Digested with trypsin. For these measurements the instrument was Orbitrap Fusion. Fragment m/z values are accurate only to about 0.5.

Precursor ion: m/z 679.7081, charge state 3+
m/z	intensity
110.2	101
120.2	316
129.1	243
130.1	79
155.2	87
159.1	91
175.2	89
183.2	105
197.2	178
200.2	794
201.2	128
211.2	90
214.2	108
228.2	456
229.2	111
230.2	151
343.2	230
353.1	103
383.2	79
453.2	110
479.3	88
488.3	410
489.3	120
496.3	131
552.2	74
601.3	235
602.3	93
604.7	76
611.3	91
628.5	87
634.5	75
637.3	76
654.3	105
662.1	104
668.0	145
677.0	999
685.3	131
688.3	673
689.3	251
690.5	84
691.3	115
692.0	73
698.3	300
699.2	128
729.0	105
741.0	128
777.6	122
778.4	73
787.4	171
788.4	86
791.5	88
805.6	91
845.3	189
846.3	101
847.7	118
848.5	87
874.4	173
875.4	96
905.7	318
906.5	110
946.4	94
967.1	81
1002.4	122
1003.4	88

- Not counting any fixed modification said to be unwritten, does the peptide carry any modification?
  No, none.

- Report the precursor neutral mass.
  Mass (neutral) 2036.102 Da, computed as (m/z − 1.00728) × 3.

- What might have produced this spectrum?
    NLDLTKPPGVGASVSIGQQR (99%)

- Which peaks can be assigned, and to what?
  175.2 is y(1); 488.3 is y(4); 601.3 is y(5); 688.3 is y(6); 787.4 is y(7); 874.4 is y(8); 1002.4 is y(10); 628.5 is y(13)(2+); 677.0 is y(14)(2+); 741.0 is y(15)(2+); 791.5 is y(16)(2+); 905.7 is y(18)(2+); 228.2 is b(2); 685.3 is b(6); 200.2 is a(2); 343.2 is b(3) or b(6)(2+); 489.3 is y(4) isotope; 602.3 is y(5) isotope; 689.3 is y(6) isotope; 788.4 is y(7) isotope; 875.4 is y(8) isotope; 1003.4 is y(10) isotope